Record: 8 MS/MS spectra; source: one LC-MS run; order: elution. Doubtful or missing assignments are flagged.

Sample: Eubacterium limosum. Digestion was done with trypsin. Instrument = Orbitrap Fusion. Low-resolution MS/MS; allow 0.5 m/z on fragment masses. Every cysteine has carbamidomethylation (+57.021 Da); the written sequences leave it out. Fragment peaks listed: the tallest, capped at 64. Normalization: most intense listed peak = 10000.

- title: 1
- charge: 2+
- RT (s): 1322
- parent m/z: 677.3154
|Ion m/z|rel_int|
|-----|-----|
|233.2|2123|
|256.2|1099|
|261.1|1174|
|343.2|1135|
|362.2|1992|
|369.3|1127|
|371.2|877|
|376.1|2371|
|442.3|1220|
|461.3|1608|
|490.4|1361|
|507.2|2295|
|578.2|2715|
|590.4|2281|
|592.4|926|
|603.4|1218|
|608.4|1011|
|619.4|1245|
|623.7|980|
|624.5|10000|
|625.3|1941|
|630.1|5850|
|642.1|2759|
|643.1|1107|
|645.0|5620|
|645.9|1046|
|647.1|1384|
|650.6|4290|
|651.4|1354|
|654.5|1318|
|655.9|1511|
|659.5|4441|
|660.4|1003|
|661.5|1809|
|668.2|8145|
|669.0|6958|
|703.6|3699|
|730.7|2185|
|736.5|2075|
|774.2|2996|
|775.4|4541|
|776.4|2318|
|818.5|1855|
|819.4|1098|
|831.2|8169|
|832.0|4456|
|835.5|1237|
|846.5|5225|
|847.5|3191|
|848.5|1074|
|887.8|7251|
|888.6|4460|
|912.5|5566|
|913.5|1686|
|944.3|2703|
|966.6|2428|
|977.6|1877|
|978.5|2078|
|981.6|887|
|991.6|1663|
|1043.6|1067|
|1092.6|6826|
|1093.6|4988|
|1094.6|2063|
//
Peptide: M[Oxidation]IDMANAEVGSAK selected as M+1 0.99
Elemental formula: C54H93N15O21S2 | Protein match: Uncharacterized protein (B2M23_07925, A0A0U2MHS1)
Annotation: 668.2 parent-H2O 2+; 1092.6 y_11; 846.5 y_9; 1093.6 y_11 M+1; 775.4 y_8; 847.5 y_9 M+1; 578.2 b_5; 376.1 b_3; 776.4 y_8 M+1; 507.2 b_4; 590.4 y_6; 233.2 a_2; 362.2 y_4; 977.6 y_10; 661.5 y_7; 461.3 y_5; 603.4 y_12 2+; 261.1 b_2

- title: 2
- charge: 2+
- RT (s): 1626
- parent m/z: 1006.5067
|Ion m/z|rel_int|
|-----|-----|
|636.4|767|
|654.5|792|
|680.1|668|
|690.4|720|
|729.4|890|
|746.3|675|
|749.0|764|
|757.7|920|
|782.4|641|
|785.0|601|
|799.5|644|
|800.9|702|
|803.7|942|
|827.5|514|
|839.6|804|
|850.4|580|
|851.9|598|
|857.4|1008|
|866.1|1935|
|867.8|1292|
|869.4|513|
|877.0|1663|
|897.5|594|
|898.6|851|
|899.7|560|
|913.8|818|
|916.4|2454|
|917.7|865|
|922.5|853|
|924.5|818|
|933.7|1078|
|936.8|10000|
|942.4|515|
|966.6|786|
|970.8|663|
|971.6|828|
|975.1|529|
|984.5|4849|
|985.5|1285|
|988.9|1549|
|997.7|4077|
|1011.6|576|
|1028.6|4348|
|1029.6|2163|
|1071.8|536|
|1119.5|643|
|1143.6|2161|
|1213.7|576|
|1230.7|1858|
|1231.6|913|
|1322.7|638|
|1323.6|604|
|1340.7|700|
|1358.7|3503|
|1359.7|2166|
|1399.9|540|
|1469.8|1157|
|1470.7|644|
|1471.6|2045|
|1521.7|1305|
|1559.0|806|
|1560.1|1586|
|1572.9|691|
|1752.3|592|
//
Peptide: APLTGTIGASN[Deamidated]SGGHFGPELK 0.95
Elemental formula: C88H138N24O30
Annotation: 984.5 b_11; 1028.6 y_10; 997.7 parent-H2O 2+; 1358.7 y_14; 1359.7 y_14 M+1; 1029.6 y_10 M+1; 1143.6 y_11; 1471.6 y_15; 866.1 y_18 2+; 1230.7 y_12; 877.0 b_19 2+; 985.5 b_11 M+1; 1469.8 b_16; 933.7 b_20 2+; 1231.6 y_12 M+1; 922.5 y_19 2+; 913.8 y_19-H2O 2+; 924.5 y_9-NH3; 654.5 b_7; 966.6 b_11-H2O; 636.4 b_7-H2O; 690.4 y_6; 1340.7 y_14-H2O; 1572.9 y_16; 680.1 y_14 2+; 1470.7 b_16 M+1; 782.4 b_9; 1322.7 b_15; 1323.6 b_15 M+1; 1011.6 y_10-NH3; 1213.7 y_12-NH3; 827.5 y_7

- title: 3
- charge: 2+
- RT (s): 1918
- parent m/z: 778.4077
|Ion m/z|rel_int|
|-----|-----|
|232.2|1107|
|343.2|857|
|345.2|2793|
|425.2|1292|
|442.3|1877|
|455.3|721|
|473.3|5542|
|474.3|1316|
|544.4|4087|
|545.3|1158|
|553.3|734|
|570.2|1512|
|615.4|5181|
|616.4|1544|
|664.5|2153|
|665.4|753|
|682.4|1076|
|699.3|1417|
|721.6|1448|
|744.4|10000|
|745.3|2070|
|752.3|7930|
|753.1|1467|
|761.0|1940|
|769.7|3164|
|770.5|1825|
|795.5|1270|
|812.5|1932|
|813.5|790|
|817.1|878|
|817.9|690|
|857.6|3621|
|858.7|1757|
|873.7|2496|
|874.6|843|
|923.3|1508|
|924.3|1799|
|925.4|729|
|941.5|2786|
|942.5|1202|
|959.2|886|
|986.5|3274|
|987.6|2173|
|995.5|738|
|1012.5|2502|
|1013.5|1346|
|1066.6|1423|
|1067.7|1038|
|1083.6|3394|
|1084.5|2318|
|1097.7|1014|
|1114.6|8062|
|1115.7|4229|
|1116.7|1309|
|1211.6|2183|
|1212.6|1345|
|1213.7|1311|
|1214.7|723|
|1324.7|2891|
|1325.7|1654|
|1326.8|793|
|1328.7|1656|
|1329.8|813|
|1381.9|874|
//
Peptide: NLN[Deamidated]VQELEAAQLGR 0.80; N[Deamidated]LNVQELEAAQLGR 0.15
Annotation for the leading candidate: 744.4 y_7; 1114.6 y_10; 473.3 y_4; 615.4 y_6; 1115.7 y_10 M+1; 544.4 y_5; 857.6 y_8; 1083.6 b_10; 986.5 y_9; 769.7 parent-H2O 2+; 1324.7 b_12; 345.2 y_3; 941.5 b_8; 1012.5 b_9; 1084.5 b_10 M+1; 1211.6 b_11; 987.6 y_9 M+1; 745.3 y_7 M+1; 812.5 b_7; 442.3 b_4; 858.7 y_8 M+1; 1328.7 y_12; 1325.7 b_12 M+1; 616.4 y_6 M+1; 570.2 b_5; 721.6 y_13 2+; 1066.6 b_10-NH3; 699.3 b_6; 1013.5 b_9 M+1; 1212.6 b_11 M+1; 474.3 y_4 M+1; 1213.7 y_11; 425.2 b_4-NH3; 795.5 b_7-NH3; 942.5 b_8 M+1; 545.3 y_5 M+1; 232.2 y_2; 682.4 b_6-NH3; 1067.7 b_10-NH3 M+1; 1381.9 b_13; 343.2 b_3; 1329.8 y_12 M+1; 813.5 b_7 M+1; 995.5 b_9-NH3; 553.3 b_5-NH3; 1214.7 y_11 M+1; 455.3 y_4-H2O

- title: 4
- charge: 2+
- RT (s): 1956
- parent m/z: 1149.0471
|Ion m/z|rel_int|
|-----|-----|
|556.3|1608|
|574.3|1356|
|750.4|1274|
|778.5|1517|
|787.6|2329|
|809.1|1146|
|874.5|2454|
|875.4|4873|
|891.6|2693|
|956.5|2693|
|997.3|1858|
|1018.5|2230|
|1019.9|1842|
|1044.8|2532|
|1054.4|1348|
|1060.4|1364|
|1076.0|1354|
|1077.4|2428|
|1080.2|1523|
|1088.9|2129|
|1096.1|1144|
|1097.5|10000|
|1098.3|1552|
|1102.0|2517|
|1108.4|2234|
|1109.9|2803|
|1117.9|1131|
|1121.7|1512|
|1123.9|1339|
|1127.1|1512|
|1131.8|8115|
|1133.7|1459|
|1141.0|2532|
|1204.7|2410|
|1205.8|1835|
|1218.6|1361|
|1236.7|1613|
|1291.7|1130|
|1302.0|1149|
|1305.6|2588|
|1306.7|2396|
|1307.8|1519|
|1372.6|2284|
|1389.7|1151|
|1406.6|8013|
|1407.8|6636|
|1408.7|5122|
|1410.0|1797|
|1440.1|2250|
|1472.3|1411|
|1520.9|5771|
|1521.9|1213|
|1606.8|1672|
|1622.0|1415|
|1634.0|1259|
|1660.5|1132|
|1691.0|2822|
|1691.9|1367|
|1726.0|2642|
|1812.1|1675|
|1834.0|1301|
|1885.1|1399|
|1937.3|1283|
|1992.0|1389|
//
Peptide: M[Oxidation]ITDMGLLTTCGLSNVSN[Deamidated]GAPK 0.60; MITDM[Oxidation]GLLTTCGLSNVSN[Deamidated]GAPK 0.15
Annotation for the leading candidate: 1406.6 y_14; 1407.8 y_14 M+1; 891.6 b_8; 1305.6 y_13; 1044.8 y_11; 874.5 y_9; 1204.7 y_12; 1306.7 y_13 M+1; 787.6 y_8; 1205.8 y_12 M+1; 1606.8 b_15-H2O; 778.5 b_7; 574.3 y_6; 750.4 a_7; 1389.7 y_14-NH3

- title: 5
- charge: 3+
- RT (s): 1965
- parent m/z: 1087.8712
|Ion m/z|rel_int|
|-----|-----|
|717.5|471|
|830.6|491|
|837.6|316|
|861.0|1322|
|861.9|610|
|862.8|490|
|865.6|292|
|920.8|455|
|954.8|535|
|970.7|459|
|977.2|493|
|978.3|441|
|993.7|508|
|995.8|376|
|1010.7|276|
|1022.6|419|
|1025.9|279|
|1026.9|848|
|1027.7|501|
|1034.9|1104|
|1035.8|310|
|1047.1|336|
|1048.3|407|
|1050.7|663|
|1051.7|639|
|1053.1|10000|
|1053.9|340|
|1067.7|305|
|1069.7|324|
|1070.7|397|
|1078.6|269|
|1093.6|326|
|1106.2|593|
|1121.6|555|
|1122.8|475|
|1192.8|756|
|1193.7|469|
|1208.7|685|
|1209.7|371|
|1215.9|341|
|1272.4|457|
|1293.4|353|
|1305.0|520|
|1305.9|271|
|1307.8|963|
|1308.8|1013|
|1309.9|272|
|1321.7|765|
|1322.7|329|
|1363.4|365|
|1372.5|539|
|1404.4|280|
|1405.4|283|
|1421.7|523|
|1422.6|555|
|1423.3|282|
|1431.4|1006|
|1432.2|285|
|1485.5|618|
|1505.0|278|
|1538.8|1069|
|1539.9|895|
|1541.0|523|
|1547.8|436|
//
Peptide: SVNVHDNANAADIKDFQ[Deamidated]IDAAGYLAQVQSGK selected as M+1 0.55; SVNVHDNAN[Deamidated]AADIKDFQIDAAGYLAQVQSGK selected as M+1 0.15; SVNVHDNANAADIKDFQIDAAGYLAQVQSGK selected as M+2 0.10; SVNVHDN[Deamidated]ANAADIKDFQIDAAGYLAQVQSGK selected as M+1 0.05
Protein match: Uncharacterized protein (B2M23_09160, A0AAC9QU81)
Annotation for the leading candidate: 1034.9 b_19 2+; 1431.4 y_27 2+; 1307.8 y_13; 1026.9 y_19 2+ or b_19-NH3 2+; 1321.7 b_13; 1192.8 y_12; 1208.7 b_12; 1050.7 y_10; 1106.2 b_21 2+; 993.7 y_9; 830.6 y_8; 717.5 y_7; 1193.7 y_12 M+1; 970.7 y_18 2+; 1022.6 b_10; 1070.7 b_20 2+; 1209.7 b_12 M+1; 1322.7 b_13 M+1; 1093.6 b_11; 837.6 b_8

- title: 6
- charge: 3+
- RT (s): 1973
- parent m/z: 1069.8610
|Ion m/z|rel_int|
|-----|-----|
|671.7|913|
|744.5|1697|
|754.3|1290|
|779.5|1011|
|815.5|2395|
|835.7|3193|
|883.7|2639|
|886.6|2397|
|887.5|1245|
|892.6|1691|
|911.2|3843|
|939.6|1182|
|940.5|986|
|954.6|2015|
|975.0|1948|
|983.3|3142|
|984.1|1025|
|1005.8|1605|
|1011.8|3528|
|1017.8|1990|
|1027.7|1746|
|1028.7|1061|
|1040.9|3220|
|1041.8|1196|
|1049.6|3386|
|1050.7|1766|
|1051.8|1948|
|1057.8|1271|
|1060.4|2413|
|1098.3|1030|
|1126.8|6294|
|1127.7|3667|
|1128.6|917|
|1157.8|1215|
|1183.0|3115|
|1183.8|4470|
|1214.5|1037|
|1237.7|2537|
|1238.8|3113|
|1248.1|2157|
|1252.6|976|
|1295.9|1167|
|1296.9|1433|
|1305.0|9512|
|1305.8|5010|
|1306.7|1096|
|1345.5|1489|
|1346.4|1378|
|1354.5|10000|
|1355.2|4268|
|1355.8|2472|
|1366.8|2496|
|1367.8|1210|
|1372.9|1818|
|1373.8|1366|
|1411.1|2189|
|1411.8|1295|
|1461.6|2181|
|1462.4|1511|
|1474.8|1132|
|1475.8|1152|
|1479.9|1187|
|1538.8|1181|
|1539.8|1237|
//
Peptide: GVQTLVNELGDDAQHGDDAAHGIITTDLTTK selected as M+2 0.45; GVQTLVNELGDDAQ[Deamidated]HGDDAAHGIITTDLTTK selected as M+1 0.30; GVQTLVN[Deamidated]ELGDDAQHGDDAAHGIITTDLTTK selected as M+1 0.20
Protein match: Arginine biosynthesis bifunctional protein ArgJ (argJ, A0AAC9W4S9)
Annotation for the leading candidate: 1354.5 y_26 2+; 1305.0 y_25 2+; 1126.8 y_22 2+; 1040.9 y_20 2+; 983.3 y_19 2+; 1183.0 y_23 2+; 883.7 y_17 2+; 1411.1 y_27 2+; 1461.6 y_28 2+; 1248.1 y_24 2+; 954.6 b_9; 1372.9 b_27 2+; 892.6 y_8; 1157.8 b_23 2+; 1479.9 b_29 2+; 1098.3 y_21 2+; 779.5 y_7; 1252.6 y_12-H2O

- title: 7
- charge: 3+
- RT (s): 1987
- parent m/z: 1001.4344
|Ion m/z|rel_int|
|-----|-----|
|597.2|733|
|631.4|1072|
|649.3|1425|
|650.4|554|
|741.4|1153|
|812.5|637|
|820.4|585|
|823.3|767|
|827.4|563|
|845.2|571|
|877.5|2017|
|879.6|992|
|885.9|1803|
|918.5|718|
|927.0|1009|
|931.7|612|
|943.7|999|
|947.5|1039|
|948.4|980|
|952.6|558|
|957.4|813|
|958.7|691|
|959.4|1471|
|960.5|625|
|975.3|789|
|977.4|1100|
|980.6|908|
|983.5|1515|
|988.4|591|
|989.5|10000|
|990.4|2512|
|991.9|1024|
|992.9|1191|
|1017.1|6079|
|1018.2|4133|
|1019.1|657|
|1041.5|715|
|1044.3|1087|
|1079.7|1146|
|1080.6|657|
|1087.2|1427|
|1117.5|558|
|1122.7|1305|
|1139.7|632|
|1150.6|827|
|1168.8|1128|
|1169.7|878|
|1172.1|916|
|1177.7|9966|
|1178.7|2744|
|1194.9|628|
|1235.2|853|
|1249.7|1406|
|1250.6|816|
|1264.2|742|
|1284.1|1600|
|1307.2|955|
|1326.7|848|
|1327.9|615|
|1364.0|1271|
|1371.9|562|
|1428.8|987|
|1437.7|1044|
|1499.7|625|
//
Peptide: FEGN[Deamidated]SIPVSAFVDNEDGTYM[Oxidation]AGSSAYEK 0.80
Annotation: 1177.7 y_22 2+; 877.5 y_16 2+; 959.4 y_9; 1087.2 b_20-H2O 2+; 649.3 b_6; 1249.7 b_12; 1364.0 y_26 2+ or b_26 2+; 741.4 y_7; 1079.7 y_20 2+; 631.4 b_6-H2O; 927.0 y_17 2+; 1150.6 b_11; 1250.6 b_12 M+1; 597.2 y_5; 812.5 y_8; 960.5 y_9 M+1; 827.4 b_8-H2O; 650.4 b_6 M+1

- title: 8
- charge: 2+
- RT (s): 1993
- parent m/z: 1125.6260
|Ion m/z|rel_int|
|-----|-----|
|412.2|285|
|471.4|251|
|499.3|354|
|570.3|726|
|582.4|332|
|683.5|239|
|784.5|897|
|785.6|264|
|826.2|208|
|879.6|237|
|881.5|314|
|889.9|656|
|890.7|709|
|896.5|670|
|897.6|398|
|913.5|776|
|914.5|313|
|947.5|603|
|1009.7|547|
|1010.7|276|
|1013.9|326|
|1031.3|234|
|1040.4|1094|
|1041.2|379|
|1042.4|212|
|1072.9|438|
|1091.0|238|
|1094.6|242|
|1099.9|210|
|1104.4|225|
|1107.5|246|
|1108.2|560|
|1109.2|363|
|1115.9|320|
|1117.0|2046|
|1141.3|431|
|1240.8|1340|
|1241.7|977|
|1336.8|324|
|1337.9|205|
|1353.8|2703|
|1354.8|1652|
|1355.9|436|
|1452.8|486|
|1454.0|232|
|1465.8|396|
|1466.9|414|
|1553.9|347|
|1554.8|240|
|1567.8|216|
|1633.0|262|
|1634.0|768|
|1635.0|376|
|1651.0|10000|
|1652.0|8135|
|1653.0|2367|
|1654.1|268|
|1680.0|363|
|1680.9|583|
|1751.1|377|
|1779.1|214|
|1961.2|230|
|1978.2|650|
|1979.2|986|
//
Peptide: GLWNKPTVLNNVETLANIPR selected as M+1 0.95
Elemental formula: C101H165N29O29
Annotation: 1651.0 y_15; 1652.0 y_15 M+1; 1353.8 y_12; 1117.0 parent-NH3 2+; 1354.8 y_12 M+1; 1240.8 y_11; 1040.4 y_18 2+; 1241.7 y_11 M+1; 784.5 y_7; 913.5 y_8; 1634.0 y_15-NH3; 570.3 y_5; 1978.2 b_18; 1009.7 b_9; 1452.8 y_13; 1466.9 b_13 M+1; 1465.8 b_13; 1751.1 b_16; 1635.0 y_15-NH3 M+1; 1680.0 b_15; 499.3 y_4; 1553.9 y_14; 582.4 b_5-NH3; 914.5 y_8 M+1; 1010.7 b_9 M+1; 785.6 y_7 M+1; 1633.0 y_15-H2O; 471.4 b_4; 1554.8 y_14 M+1; 683.5 y_6; 879.6 b_8-NH3; 1454.0 y_13 M+1; 1961.2 b_18-NH3; 1779.1 y_16; 826.2 y_15 2+